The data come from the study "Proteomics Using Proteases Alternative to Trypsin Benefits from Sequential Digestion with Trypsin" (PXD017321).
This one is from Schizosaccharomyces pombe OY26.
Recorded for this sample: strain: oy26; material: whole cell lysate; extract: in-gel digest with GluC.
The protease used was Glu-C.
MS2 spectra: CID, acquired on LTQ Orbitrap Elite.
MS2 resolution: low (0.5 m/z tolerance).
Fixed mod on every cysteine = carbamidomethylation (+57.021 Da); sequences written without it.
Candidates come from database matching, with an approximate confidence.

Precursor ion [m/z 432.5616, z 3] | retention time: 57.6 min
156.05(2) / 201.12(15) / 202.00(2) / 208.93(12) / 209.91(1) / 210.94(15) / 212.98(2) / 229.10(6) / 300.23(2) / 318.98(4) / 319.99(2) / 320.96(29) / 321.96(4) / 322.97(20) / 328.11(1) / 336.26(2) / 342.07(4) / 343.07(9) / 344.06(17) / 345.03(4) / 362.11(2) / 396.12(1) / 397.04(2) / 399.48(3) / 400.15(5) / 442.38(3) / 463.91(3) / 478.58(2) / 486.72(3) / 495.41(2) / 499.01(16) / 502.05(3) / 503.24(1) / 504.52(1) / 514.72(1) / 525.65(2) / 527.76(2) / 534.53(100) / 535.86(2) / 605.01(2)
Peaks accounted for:
m/z 442.38: y7^2
m/z 499.01: y8^2
m/z 534.53: y9^2
m/z 229.10: b2
m/z 300.23: b3
m/z 201.12: a2
First choice: DIAIQQSDIRH
Reliability: 99%
Mods: none
Calculated monoisotopic mass: 1294.6630 Da
Precursor mass error: +0.0 ppm
Explained intensity: 46%
Cleavages seen: 3 of 10
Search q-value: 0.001
Taxon: Schizosaccharomyces pombe